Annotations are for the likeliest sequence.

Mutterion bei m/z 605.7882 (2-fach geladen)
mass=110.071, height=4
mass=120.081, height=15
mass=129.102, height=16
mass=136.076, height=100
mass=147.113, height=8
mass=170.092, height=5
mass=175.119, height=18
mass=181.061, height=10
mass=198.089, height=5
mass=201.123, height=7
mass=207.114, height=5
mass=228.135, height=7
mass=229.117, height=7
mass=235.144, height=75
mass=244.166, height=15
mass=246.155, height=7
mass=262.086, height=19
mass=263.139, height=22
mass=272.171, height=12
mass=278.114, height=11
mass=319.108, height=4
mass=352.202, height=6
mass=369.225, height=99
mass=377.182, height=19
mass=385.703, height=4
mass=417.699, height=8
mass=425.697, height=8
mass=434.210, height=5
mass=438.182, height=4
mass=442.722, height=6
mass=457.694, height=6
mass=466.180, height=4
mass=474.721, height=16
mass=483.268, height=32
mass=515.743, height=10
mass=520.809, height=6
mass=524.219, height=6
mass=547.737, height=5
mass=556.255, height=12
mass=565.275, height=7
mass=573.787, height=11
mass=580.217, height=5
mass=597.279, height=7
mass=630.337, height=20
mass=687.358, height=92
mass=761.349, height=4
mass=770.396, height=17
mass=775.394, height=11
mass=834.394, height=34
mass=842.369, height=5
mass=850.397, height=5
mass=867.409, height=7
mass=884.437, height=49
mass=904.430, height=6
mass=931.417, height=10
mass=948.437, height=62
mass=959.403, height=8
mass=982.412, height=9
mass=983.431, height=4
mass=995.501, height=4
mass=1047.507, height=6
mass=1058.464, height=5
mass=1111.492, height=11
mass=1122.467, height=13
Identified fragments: {"175.119": "y1+", "272.171": "y2+", "369.225": "y3+", "483.268": "y4+", "630.337": "y5+", "687.358": "y6+", "834.394": "y7+", "417.699": "y7++", "948.437": "y8+", "474.721": "y8++", "1111.492": "y9+", "556.255": "y9++", "263.139": "b2+", "377.182": "b3+", "524.219": "b4+", "352.202": "y3-NH3+", "770.396": "y7-CH4SO+", "385.703": "y7-CH4SO++", "884.437": "y8-CH4SO+", "931.417": "y8-NH3+", "442.722": "y8-CH4SO++", "1047.507": "y9-CH4SO+", "547.737": "y9-NH3++", "235.144": "a2+", "573.787": "p-CH4SO++", "597.279": "p-NH3++", "262.086": "NM(ox) internal", "278.114": "YN internal", "319.108": "NM(ox)G internal", "466.180": "NM(ox)GF internal", "120.081": "immonium F", "136.076": "immonium Y"}
Leading candidate: VYNM(ox)GFNPPR (high, 99%)
Molecular formula: C54H79N15O15S | Precursor mass error: +1.5 ppm | Backbone bonds with an ion: 9 of 9 | Precursor neutral mass: 1209.562 Da | Residues the ladder does not order: none

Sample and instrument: The sample comes from Scophthalmus maximus. Sample conditions: material: liver lipid droplets; time: 48 hours post-injection; treatment: PBS injection (control). Digestion: trypsin. Fragment spectra were generated by HCD and measured on Q Exactive HF.